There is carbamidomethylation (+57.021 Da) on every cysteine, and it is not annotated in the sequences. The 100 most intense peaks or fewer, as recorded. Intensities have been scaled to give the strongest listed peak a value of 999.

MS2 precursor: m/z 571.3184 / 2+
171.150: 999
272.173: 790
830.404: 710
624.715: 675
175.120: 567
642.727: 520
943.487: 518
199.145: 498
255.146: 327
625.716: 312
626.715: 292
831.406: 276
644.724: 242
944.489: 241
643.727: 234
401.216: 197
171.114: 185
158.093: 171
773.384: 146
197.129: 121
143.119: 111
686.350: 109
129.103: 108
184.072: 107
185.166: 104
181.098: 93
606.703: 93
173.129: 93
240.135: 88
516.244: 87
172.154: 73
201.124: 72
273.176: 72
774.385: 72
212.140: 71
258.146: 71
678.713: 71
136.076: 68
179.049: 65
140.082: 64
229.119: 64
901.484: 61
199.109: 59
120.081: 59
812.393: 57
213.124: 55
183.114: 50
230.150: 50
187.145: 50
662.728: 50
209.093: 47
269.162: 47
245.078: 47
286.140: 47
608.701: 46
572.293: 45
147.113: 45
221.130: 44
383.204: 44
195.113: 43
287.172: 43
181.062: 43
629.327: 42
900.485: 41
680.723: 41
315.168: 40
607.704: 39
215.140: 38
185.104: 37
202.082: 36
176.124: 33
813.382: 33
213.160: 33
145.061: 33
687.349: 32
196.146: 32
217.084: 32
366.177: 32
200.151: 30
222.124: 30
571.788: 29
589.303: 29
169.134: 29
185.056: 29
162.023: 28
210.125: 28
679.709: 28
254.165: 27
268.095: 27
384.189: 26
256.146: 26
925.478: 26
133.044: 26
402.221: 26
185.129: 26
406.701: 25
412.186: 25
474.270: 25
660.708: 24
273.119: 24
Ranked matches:
* VVIGSGLDEPR (confidence 99%)
Modifications: none; Calculated mass: 1140.6139 Da; Bond coverage: 9 of 10; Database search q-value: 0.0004; From protein: Low-density lipoprotein receptor-related protein 4 (MGAL_10B056357, A0A8B6F3V9); Species: Mytilus galloprovincialis; Observed mass: 1140.622 Da
Ion assignments:
mz,ion
143.119,int IG-28
145.061,int GS
158.093,y1-17
171.114,int IG
171.150,a2
172.154,a2 13C
175.120,y1
176.124,y1 13C
184.072,int GSG-18
185.166,int VI-28
199.145,b2
201.124,int LD-28
202.082,int GSG
213.160,int VI
217.084,int DE-28
229.119,int LD
240.135,int IGS-18
245.078,int DE
255.146,y2-17
258.146,int IGS
272.173,y2
273.176,y2 13C
286.140,int GLD
315.168,y5^2
383.204,y3-18
384.189,y3-17
401.216,y3
402.221,y3 13C
406.701,y8-18^2
516.244,y4
629.327,y5
686.350,y6
687.349,y6 13C
773.384,y7
774.385,y7 13C
812.393,y8-18
813.382,y8-17
830.404,y8
831.406,y8 13C
925.478,y9-18
943.487,y9
944.489,y9 13C

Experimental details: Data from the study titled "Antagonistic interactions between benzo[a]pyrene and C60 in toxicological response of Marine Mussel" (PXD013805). Sample organism: Mytilus galloprovincialis. Experimental condition: material: digestive gland. The protein sample was treated with trypsin for digestion. The spectra were recorded on LTQ Orbitrap Velos.